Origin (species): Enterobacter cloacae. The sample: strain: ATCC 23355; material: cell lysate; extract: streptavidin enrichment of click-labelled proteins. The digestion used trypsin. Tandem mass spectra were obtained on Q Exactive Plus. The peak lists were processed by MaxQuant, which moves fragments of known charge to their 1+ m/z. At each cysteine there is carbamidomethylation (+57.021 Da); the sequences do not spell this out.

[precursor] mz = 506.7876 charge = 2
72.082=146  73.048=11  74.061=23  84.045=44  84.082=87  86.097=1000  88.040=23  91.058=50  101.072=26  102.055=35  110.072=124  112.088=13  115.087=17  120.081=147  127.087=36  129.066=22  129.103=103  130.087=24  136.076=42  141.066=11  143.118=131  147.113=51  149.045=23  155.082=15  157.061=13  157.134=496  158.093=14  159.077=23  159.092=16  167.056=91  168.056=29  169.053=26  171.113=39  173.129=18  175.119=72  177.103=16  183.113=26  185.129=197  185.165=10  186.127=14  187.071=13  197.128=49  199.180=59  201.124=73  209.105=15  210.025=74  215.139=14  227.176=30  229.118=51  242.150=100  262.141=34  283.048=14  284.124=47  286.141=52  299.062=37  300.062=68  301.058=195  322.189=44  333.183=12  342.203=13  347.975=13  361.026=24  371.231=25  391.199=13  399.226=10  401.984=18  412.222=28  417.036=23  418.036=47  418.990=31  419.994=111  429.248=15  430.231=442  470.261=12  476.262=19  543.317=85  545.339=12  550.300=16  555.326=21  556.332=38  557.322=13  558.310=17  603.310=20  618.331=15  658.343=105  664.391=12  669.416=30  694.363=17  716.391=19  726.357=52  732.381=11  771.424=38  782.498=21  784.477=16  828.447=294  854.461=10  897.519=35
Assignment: ALGLDIPADK [0.99]
Elemental formula: C45H77N11O15; Explained intensity: 59%; Backbone bonds with an ion: 7 of 9; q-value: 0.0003; Neutral mass: 1011.561 Da; Order not shown by the fragments: A1-L2, P7-A8
Marked peaks: 84.082 is imm K-17, 86.097 is imm L/I, 88.040 is imm D, 129.103 is y1-18, 130.087 is y1-17, 143.118 is internal LG-28, 147.113 is y1, 157.134 is a2, 159.077 is internal AD-28, 171.113 is internal LG, 185.129 is b2, 187.071 is internal AD, 201.124 is internal LD-28, 229.118 is internal LD, 242.150 is b3, 262.141 is y2, 284.124 is internal PAD, 286.141 is internal GLD, 342.203 is internal LDI, 399.226 is internal LGLD, 412.222 is y4-18, 430.231 is y4, 470.261 is b5, 543.317 is y5, 658.343 is y6, 771.424 is y7, 828.447 is y8